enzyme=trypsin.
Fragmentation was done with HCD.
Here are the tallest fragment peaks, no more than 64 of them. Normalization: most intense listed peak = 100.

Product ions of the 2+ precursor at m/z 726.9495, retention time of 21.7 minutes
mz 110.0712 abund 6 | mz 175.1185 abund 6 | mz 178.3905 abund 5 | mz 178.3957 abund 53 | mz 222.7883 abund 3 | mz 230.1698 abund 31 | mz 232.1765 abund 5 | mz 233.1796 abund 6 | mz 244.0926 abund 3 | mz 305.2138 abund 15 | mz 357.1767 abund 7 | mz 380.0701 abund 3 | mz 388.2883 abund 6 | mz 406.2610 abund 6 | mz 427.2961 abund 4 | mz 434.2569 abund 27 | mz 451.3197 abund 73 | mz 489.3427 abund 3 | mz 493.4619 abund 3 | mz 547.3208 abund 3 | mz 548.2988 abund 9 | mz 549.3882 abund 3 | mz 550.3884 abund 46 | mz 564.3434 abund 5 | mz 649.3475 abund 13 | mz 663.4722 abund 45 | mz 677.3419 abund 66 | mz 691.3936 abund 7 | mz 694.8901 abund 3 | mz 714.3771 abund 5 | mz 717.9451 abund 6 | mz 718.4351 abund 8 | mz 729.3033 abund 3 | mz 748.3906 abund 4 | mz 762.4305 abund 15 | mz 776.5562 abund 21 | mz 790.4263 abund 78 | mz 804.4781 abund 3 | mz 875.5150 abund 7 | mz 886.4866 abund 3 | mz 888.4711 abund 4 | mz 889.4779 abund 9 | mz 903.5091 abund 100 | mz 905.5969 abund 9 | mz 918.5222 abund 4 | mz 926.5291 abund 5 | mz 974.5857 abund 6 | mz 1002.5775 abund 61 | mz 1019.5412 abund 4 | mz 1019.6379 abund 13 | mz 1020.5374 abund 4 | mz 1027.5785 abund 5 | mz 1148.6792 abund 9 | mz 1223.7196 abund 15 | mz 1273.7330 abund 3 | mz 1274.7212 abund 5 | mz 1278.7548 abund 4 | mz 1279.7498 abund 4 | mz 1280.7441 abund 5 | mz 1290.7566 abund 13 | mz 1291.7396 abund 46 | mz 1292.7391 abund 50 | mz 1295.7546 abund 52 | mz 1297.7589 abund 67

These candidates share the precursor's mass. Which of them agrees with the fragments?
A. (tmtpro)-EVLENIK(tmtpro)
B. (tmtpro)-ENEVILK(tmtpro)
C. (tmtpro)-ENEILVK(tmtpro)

Answer: C
Number of matched b and y ions: 5 for A, 9 for B and 12 for C.

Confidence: 0.99
Assignments: 451.3197 y1 +K(tmtpro); 550.3884 y2 +V; 663.4722 y3 +L; 776.5562 y4 +I; 905.5969 y5 +E; 1019.6379 y6 +N; 434.2569 b1 +(tmtpro)-E; 548.2988 b2 +N; 677.3419 b3 +E; 790.4263 b4 +I; 903.5091 b5 +L; 1002.5775 b6 +V; 886.4866 b5-NH3; 406.2610 a1; 649.3475 a3; 762.4305 a4; 875.5150 a5; 974.5857 a6; 717.9451 parent-H2O^2; 718.4351 parent-NH3^2; 244.0926 internal NE; 357.1767 internal NEI; 305.2138 intact tag